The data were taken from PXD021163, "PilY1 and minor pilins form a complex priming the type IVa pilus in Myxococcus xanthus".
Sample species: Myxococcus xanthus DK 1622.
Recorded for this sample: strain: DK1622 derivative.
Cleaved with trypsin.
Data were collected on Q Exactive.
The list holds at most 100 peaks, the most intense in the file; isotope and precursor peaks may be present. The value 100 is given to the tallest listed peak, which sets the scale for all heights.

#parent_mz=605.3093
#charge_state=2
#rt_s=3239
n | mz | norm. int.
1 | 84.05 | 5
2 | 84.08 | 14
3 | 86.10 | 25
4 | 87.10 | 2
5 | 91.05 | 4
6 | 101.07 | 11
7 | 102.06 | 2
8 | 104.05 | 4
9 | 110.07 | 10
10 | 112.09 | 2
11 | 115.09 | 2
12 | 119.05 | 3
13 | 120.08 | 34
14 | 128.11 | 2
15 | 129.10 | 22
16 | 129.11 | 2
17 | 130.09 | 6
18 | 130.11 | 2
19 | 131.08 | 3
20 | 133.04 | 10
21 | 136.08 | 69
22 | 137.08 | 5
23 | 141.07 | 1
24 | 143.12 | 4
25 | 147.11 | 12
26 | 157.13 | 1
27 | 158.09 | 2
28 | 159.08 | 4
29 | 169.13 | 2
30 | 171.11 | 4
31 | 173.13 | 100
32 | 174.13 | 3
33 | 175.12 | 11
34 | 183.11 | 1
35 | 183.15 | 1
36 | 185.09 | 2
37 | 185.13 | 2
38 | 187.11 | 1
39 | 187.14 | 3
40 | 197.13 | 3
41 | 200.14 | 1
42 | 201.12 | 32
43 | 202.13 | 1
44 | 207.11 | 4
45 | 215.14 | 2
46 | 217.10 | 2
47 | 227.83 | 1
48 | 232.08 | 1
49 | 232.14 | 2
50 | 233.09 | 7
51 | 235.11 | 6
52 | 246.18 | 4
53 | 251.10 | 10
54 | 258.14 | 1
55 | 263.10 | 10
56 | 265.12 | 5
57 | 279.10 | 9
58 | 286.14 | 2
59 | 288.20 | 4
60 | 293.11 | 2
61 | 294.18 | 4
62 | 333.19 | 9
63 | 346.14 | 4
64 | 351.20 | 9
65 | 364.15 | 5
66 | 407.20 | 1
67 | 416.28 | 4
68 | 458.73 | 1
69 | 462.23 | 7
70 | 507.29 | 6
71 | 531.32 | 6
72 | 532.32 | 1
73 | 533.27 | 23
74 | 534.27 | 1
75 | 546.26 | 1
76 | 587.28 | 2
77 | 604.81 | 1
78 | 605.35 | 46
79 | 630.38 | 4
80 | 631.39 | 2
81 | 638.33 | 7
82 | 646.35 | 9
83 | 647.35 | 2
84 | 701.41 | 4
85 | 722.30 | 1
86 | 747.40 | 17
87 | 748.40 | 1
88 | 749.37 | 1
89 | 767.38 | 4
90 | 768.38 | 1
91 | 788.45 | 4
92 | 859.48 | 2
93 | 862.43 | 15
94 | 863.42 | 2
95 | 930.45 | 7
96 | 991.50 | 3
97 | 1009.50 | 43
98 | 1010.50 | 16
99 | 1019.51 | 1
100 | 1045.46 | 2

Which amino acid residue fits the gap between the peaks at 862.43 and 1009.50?
Gap: 147.07 | Match: phenylalanine (F) | Residue mass: 147.07

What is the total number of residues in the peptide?
Peptide length = 11 residues.

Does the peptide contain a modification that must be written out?
Modifications to report: none.

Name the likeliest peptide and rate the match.
TVFDTLAETGR
Conf.: 99%

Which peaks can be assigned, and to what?
a(2) 173.13; y(9) 1009.50; imm. F 120.08; b(2) 201.12; imm. L/I 86.10; y(5) 533.27; y(7) 747.40; y(9) isotope 1010.50; y(8) 862.43; y(1) 175.12; internal FD 263.10; y(6) 646.35; y(3) 333.19; y(4) 462.23; internal FD-CO 235.11; internal FDT 364.15; imm. E-H2O 84.05; internal TG 159.08; internal FDT-H2O 346.14; internal TL-CO 187.14; internal TL-H2O 197.13; a(2) isotope 174.13; internal TG-CO 131.08; imm. R-NH3 112.09; internal TL 215.14; imm. E 102.06; internal LA 185.13; y(1)-NH3 158.09; y(2) 232.14; y(6) isotope 647.35; imm. L/I isotope 87.10; y(7) isotope 748.40; internal TG-H2O 141.07; b(2) isotope 202.13; b(5)-H2O 546.26; b(2)-H2O 183.11; internal LA-CO 157.13; y(5) isotope 534.27
Further peaks fit a co-eluting peptide: YDYEMGVGFK, 2+, precursor 604.77. Ions: y(1) 147.11; b(2) 279.10; y(2) 294.18; y(3) 351.20; y(5) 507.29; y(6) 638.33; y(7) 767.38; y(8) 930.45; y(9) 1045.46